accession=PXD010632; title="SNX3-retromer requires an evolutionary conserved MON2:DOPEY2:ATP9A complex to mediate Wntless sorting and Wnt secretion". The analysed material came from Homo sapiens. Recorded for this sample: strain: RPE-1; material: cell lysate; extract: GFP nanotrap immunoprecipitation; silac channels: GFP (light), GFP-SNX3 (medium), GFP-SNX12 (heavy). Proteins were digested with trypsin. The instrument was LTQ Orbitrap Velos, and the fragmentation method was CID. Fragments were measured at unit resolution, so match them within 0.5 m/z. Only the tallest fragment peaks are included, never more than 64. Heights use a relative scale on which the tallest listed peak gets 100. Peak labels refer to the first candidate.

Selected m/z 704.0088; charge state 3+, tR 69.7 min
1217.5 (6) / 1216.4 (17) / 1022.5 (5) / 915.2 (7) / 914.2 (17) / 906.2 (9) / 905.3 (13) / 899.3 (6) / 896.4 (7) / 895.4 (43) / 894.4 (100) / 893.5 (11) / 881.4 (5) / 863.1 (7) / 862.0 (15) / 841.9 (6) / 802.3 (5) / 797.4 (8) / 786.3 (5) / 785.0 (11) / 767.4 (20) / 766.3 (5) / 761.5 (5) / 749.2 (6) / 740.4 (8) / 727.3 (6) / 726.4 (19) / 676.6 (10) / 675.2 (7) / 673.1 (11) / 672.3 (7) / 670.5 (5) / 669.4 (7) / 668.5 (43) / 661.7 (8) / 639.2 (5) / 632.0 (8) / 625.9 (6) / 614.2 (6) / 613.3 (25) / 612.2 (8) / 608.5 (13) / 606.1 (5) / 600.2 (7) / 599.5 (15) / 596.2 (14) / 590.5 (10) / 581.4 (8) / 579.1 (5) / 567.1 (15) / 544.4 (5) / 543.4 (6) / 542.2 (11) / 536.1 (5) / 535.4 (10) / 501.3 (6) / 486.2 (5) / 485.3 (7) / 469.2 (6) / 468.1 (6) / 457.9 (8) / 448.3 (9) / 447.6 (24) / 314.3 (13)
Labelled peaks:
| m/z | ion |
|---|---|
| 314.3 | y2+ |
| 542.2 | y4+ |
| 613.3 | y5+ |
| 726.4 | y6+ |
| 797.4 | y7+ |
| 894.4 | y8+ |
| 447.6 | y8++ |
| 1022.5 | y9+ |
| 672.3 | y12++ |
| 468.1 | b4+ |
| 567.1 | b5+ |
| 767.4 | b7+ |
| 914.2 | b8+ |
| 501.3 | b9++ |
| 1216.4 | b11+ |
| 785.0 | b15++ |
| 596.2 | y5-NH3+ |
| 614.2 | y5+ isotope |
| 727.3 | y6+ isotope |
| 895.4 | y8+ isotope |
| 915.2 | b8+ isotope |
| 1217.5 | b11+ isotope |
Candidate: K(+8.01)TDDVEAM(+15.99)SSQPALALDER(+10.01) [very high, 99%]
Modifications: a heavy SILAC label on K1, oxidation on M8 and a heavy SILAC label on R19; Formula: C73[13C]12H142N18[15N]6O35S; Calculated monoisotopic mass: 2109.0015 Da; Backbone bonds with an ion: 12 of 18; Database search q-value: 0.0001; Protein match: Microtubule-associated protein 1B (MAP1B, P46821); Neutral mass: 2109.005 Da; Stretches of unproven order: K1-D4, E6-A7, L16-D17, E18-R19